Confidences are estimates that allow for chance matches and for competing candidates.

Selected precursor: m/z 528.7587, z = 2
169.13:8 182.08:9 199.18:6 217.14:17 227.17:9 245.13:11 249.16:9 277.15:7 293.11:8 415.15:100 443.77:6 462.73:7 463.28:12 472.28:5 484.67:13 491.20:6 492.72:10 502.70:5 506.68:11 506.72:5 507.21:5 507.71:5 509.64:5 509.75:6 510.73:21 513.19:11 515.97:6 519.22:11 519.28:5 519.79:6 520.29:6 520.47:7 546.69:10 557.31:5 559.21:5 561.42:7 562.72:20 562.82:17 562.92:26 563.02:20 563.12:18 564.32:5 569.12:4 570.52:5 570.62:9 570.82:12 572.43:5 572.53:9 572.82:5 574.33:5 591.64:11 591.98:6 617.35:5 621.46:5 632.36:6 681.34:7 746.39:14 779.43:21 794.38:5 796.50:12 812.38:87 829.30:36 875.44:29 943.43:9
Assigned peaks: 182.08 (y1); 681.34 (y5); 812.38 (y6); 943.43 (y7); 245.13 (b2); 617.35 (b5); 746.39 (b6); 875.44 (b7); 293.11 (y2-H2O); 794.38 (y6-H2O); 217.14 (a2)
Peptide: IMMKIEEY
Confidence: 0.99
Other contenders: nothing close
Elemental formula: C47H77N9O14S2
Explained intensity: 25%
Cleavages seen: 6 of 7
Taxon: Homo sapiens
Neutral mass: 1055.503 Da
Stretches of unproven order: K4-I5

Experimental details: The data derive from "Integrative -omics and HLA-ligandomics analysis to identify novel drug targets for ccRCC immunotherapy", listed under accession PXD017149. Biological source: Homo sapiens. Recorded for this sample: material: tumor tissue; clinical group: clear cell renal cell carcinoma; extract: HLA class I peptides (W6/32 immunoprecipitation). Peptides analyzed as is, no protease digest. Instrument used: LTQ Orbitrap. Fragmentation used: CID.